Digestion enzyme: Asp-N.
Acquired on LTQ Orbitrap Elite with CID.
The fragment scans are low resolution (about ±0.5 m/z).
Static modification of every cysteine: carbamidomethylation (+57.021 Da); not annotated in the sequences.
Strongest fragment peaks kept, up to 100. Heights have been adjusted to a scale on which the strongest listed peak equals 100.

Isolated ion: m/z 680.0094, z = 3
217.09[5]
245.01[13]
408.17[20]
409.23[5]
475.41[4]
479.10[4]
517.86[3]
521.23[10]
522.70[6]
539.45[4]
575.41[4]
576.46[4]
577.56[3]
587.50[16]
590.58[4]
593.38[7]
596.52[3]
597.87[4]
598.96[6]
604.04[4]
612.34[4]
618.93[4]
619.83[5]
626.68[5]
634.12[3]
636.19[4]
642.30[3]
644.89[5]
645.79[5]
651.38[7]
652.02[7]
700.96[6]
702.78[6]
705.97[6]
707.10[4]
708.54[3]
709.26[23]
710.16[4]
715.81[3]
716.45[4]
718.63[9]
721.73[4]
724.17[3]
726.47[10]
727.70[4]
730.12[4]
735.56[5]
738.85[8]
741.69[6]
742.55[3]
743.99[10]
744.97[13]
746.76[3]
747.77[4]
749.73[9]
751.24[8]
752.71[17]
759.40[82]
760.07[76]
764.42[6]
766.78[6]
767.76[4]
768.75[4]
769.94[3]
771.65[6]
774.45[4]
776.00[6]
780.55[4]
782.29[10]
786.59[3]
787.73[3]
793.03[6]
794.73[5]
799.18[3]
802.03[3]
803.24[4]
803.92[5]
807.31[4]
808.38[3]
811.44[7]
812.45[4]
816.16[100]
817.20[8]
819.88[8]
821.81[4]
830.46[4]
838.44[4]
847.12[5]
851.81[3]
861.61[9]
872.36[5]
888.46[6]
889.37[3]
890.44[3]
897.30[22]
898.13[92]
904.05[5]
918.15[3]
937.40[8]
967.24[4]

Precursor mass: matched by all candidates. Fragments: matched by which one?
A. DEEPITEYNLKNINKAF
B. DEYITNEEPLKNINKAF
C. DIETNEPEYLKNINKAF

Answer: B

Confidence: 0.99
Ions assigned: 245.01 is b(2), 408.17 is b(3), 409.23 is b(3) 13C, 521.23 is b(4), 587.50 is y(10)++, 709.26 is y(12)++, 759.40 is y(13)++, 816.16 is y(14)++, 897.30 is y(15)++, 937.40 is b(16)++